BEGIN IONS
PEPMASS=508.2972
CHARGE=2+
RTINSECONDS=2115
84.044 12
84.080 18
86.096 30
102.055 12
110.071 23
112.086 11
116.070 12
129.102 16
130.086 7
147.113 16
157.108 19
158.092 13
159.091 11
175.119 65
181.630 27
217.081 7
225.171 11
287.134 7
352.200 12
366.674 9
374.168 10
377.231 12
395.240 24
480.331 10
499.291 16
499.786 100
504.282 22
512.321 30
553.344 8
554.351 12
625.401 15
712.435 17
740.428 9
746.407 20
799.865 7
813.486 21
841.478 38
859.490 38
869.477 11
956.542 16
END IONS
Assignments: 175.119 [y1 +R], 504.282 [y4 +ISE], 746.407 [y6 +LE], 859.490 [y7 +L], 512.321 [b4], 625.401 [b5 +I], 712.435 [b6 +S], 841.478 [b7 +E], 157.108 [y1-18], 158.092 [y1-17], 287.134 [y2-17], 374.168 [y3-17], 813.486 [a7], 499.291 [precursor-18^2+], 499.786 [precursor-17^2+], 217.081 [internal SE], 84.044 [E-18 immonium], 86.096 [L/I immonium], 102.055 [E immonium], 112.086 [R-17 immonium]
Peptide: RLLEISER [0.99]
Elemental formula: C43H78N14O14; Monoisotopic mass: 1014.5822 Da; Precursor error: -2.3 ppm; Explained intensity: 65%; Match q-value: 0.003

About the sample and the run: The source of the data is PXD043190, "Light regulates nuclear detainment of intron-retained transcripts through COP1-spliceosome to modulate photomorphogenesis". In terms of species, the sample is from Arabidopsis thaliana. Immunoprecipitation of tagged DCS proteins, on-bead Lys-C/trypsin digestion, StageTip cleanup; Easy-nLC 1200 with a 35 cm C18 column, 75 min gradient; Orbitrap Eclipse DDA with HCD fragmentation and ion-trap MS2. Recorded for this sample: genotype: DCS1 overexpression (YFP tag); treatment: immunoprecipitation bait DCS1 (YFP tag). Enzyme: trypsin. The experiment used HCD for fragmentation.